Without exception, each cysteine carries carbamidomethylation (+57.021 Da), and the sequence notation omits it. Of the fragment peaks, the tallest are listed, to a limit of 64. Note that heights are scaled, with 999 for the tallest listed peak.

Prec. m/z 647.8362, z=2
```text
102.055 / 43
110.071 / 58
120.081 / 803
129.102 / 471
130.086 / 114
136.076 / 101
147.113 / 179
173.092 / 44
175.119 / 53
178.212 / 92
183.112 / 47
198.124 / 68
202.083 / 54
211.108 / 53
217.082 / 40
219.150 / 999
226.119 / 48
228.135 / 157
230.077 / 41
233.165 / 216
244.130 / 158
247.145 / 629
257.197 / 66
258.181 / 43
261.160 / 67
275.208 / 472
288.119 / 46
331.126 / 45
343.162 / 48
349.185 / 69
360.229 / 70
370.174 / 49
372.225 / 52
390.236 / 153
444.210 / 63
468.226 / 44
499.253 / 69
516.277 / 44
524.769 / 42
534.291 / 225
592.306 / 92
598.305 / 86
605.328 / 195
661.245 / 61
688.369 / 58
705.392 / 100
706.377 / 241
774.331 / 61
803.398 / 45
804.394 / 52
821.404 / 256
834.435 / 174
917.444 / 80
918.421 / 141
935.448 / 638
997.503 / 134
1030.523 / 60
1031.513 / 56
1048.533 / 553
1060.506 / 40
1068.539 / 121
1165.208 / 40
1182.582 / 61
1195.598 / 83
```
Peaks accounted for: 219.15 is a(2), 120.08 is imm(F), 935.45 is y(9), 247.15 is b(2), 1048.53 is y(10), 275.21 is y(2), 129.10 is y(1)-H2O, 821.40 is y(8), 706.38 is y(7), 534.29 is y(5), 233.17 is FL-CO internal, 605.33 is y(6), 147.11 is y(1), 244.13 is N(+0.98)K internal, 228.14 is LN internal, 390.24 is y(3), 918.42 is y(9)-NH3, 130.09 is y(1)-NH3, 598.31 is y(11)²⁺, 1195.60 is y(11), 917.44 is y(9)-H2O, 360.23 is b(3), 261.16 is FL internal, 257.20 is y(2)-H2O, 444.21 is LNDT internal, 1030.52 is y(10)-H2O, 688.37 is y(7)-H2O, 1031.51 is y(10)-NH3, 202.08 is ND-CO internal, 372.23 is y(3)-H2O, 343.16 is LND internal, 288.12 is DTA internal, 803.40 is y(8)-H2O, 331.13 is NDT internal, 173.09 is TA internal, 468.23 is y(9)²⁺, 516.28 is y(5)-H2O, 258.18 is y(2)-NH3, 524.77 is y(10)²⁺, 230.08 is ND internal, 217.08 is DT internal
Candidate peptides:
1. VFLNDTAGSN(+0.98)KK (0.99)
Elemental formula: C56H91N15O20 | Error: +1.1 ppm | Matched intensity: 82% | Order not fixed by the main ion series: G8-S9

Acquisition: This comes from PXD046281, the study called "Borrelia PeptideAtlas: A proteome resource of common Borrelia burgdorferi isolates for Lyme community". Sample organism: Borreliella burgdorferi. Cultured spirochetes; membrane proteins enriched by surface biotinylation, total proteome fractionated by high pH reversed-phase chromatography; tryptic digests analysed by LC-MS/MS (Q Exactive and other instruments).